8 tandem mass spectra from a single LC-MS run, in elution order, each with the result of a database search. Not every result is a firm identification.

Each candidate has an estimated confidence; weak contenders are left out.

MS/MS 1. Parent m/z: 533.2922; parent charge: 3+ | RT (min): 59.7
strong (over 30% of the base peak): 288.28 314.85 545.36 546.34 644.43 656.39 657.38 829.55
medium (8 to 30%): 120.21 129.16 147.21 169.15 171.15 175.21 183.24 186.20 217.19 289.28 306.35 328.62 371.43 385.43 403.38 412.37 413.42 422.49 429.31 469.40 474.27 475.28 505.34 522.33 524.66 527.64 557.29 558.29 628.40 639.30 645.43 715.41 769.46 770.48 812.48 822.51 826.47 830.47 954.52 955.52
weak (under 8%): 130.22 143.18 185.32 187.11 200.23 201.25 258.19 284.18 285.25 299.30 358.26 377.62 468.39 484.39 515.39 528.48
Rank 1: GADK[Carbamidomethyl]QVIGQVAADLR (confidence 0.65); alternatively [Carbamidomethyl]-GADKQVIGQVAADLR (confidence 0.05); alternatively none of these (confidence 0.30)
Measured neutral mass: 1596.855 Da
Matched peaks (top candidate): {"b2": 129.16, "y1": 175.21, "y2": 288.28, "b7^2": 385.43, "y3": 403.38, "b4": 429.31, "y4": 474.27, "y4 isotope": 475.28, "y5": 545.36, "y5 isotope": 546.34, "b5": 557.29, "b5 isotope": 558.29, "a6": 628.40, "y6": 644.43, "y6 isotope": 645.43, "b6": 656.39, "b6 isotope": 657.38, "b7": 769.46, "b7 isotope": 770.48, "y8-NH3": 812.48, "b8": 826.47, "y8": 829.55, "y8 isotope": 830.47, "b9": 954.52}

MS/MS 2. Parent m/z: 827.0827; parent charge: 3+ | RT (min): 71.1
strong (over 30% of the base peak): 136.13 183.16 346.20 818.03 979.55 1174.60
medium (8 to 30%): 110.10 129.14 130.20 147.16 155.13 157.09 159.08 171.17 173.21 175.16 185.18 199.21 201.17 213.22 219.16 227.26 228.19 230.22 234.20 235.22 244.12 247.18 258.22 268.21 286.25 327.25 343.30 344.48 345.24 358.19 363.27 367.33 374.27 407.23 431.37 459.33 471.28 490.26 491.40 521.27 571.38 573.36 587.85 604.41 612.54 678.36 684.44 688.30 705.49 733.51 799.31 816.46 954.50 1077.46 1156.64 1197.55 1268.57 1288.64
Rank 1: [Delta:H(2)C(2)]-VGYINDQYVLNPTQDELKESK (confidence 0.90)
Measured neutral mass: 2478.226 Da
Matched peaks: {"y1-H2O": 129.14, "immonium Y": 136.13, "y1": 147.16, "a2": 155.13, "b2": 183.16, "y2": 234.20, "y3-H2O": 345.24, "b3": 346.20, "y3": 363.27, "y6^2": 367.33, "b4": 459.33, "y4": 491.40, "b5": 573.36, "y5": 604.41, "b6": 688.30, "y6": 733.51, "b7": 816.46, "b8": 979.55, "y9": 1077.46, "y10-H2O": 1156.64, "y10": 1174.60, "y11": 1288.64}

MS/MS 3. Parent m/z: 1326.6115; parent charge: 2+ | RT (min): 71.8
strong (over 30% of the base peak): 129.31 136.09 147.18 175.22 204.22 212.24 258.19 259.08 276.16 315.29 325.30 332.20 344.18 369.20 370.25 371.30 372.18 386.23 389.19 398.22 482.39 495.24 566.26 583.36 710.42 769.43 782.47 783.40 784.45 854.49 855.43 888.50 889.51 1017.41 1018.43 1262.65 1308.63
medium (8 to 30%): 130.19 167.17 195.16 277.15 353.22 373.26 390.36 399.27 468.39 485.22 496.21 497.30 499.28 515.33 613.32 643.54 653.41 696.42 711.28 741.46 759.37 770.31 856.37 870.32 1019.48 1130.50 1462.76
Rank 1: QM[Oxidation]LPN[Deamidated]WTNTSPAYIYGSGSAYQGK isolated at M+1 (confidence 0.45); alternatively QM[Oxidation]LPNWTN[Deamidated]TSPAYIYGSGSAYQGK isolated at M+1 (confidence 0.25); alternatively Q[Deamidated]M[Oxidation]LPNWTNTSPAYIYGSGSAYQGK isolated at M+1 (confidence 0.15); alternatively none of these (confidence 0.15)
Measured neutral mass: 2651.208 Da (M+1 peak)
Matched peaks (top candidate): {"immonium Y": 136.09, "y1": 147.18, "y2": 204.22, "b2-H2O": 258.19, "b2-NH3": 259.08, "b2": 276.16, "y3": 332.20, "b3-H2O": 371.30, "b3": 389.19, "b4-H2O": 468.39, "y4": 495.24, "y5": 566.26, "b5-H2O": 583.36, "y6": 653.41, "y7": 710.42, "a6": 759.37, "b6-H2O": 769.43, "y9": 854.49, "y9 isotope": 855.43, "b7-H2O": 870.32, "b7": 888.50, "y10": 1017.41, "y11": 1130.50}

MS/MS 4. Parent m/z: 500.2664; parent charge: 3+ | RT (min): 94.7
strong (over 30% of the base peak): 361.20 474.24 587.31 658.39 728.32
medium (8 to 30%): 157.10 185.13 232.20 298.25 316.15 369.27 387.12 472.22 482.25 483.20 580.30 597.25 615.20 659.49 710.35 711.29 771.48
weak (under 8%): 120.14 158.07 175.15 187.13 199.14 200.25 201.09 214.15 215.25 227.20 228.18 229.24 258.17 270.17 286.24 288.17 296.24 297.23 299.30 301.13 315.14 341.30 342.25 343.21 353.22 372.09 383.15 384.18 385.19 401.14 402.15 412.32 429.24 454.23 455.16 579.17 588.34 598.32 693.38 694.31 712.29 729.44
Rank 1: [Acetyl]-GNTGENLLALLEGR (confidence 0.80); alternatively none of these (confidence 0.20)
Measured neutral mass: 1497.777 Da
Matched peaks: {"y1-H2O": 157.10, "y1": 175.15, "y2": 232.20, "b3": 315.14, "y3": 361.20, "b4": 372.09, "y4": 474.24, "y5": 587.31, "y5 isotope": 588.34, "b6-H2O": 597.25, "b6": 615.20, "y6": 658.39, "y6 isotope": 659.49, "b7-H2O": 710.35, "b7-H2O isotope": 711.29, "b7": 728.32, "b7 isotope": 729.44, "y7": 771.48}

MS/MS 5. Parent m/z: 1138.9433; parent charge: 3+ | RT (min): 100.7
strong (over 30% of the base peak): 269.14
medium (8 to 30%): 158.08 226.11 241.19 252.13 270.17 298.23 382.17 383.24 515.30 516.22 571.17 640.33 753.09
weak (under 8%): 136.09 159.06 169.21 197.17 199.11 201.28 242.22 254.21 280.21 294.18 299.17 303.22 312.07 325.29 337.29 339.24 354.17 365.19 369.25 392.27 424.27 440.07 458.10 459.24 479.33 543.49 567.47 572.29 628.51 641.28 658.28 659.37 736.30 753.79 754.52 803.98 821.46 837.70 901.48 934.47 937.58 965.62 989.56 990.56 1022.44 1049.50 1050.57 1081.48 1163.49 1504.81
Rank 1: [Delta:H(2)C(2)]-NQLPSGSELSLYDIAPVTPGVAVDLSHIPTAVK (confidence 0.35); alternatively none of these (confidence 0.65)
Measured neutral mass: 3413.808 Da
Matched peaks: {"immonium Y": 136.09, "a2": 241.19, "b2-NH3": 252.13, "b2": 269.14, "a3": 354.17, "b3-NH3": 365.19, "b3": 382.17, "b4": 479.33, "y5": 515.30, "y6": 628.51, "b8-H2O": 821.46, "b9-H2O": 934.47, "y9": 965.62, "b10-NH3": 1022.44, "y21^2": 1050.57}

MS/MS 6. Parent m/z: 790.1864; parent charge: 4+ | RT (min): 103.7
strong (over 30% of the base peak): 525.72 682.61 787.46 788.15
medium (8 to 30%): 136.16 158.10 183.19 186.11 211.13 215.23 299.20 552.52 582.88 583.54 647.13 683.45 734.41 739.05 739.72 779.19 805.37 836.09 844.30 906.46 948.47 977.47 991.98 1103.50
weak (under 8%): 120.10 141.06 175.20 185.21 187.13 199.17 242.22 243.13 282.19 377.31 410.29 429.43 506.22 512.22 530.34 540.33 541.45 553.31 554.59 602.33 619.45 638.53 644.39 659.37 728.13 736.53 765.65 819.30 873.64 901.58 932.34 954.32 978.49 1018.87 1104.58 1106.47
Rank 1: NALQLLHFW[Dioxidation]NSDIPLAQGAATPLLRPLR (confidence 0.70); alternatively none of these (confidence 0.30)
Measured neutral mass: 3156.716 Da
Matched peaks: {"immonium F": 120.10, "a2 or y1-NH3": 158.10, "y1": 175.20, "b2": 186.11, "b3-NH3": 282.19, "b3": 299.20, "b4-NH3": 410.29, "y15^3": 525.72, "b5": 540.33, "y10^2": 554.59, "y11^2": 582.88, "y12^2": 647.13, "y13^2": 682.61, "b12^2": 736.53, "y14^2": 739.05, "y15^2": 787.46, "y22^3": 836.09, "y16^2": 844.30, "y17^2": 901.58, "y26^3": 991.98}

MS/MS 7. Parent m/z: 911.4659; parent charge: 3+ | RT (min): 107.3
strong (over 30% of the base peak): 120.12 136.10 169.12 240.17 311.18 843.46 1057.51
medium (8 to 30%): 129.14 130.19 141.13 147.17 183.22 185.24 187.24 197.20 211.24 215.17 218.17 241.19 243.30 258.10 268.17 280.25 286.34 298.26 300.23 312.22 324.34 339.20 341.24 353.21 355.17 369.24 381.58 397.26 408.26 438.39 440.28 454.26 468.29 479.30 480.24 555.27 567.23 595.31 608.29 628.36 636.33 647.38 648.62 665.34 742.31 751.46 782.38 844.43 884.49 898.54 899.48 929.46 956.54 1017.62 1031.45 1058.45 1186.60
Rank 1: [Delta:H(2)C(2)]-AAAAPVTGPLADFPIQETITFDDFAK (confidence 0.90)
Measured neutral mass: 2731.376 Da
Matched peaks: {"immonium F": 120.12, "y1-H2O": 129.14, "a2": 141.13, "y1": 147.17, "b2": 169.12, "y3^2": 183.22, "y2": 218.17, "b3": 240.17, "y5^2": 298.26, "b4": 311.18, "b5": 408.26, "y4": 480.24, "y5": 595.31, "b7": 608.29, "b8-H2O": 647.38, "b8": 665.34, "y6": 742.31, "y7": 843.46, "y7 isotope": 844.43, "y16^2": 929.46, "y8": 956.54, "y9": 1057.51, "y9 isotope": 1058.45, "y10": 1186.60}

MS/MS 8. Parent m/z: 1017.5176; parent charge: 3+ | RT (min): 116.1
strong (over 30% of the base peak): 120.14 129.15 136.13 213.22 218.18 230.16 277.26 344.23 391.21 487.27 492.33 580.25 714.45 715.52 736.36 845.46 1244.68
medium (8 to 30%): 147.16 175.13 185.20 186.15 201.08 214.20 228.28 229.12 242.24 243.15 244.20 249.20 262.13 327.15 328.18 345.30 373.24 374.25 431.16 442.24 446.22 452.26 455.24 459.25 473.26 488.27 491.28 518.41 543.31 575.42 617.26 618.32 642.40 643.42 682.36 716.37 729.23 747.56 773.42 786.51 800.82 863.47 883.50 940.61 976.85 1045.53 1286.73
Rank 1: unidentified
Measured neutral mass: 3049.531 Da

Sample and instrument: Biological source: Salmonella phage SPN3US. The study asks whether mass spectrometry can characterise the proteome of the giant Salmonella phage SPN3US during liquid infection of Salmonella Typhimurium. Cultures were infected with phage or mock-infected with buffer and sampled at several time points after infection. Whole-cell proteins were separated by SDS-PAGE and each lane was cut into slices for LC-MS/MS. Sample conditions: material: cells; medium: M9CA medium with glucose. Proteins were cut into peptides with trypsin. Data acquired on Orbitrap Fusion Lumos. MS2 resolution: low (0.5 m/z tolerance).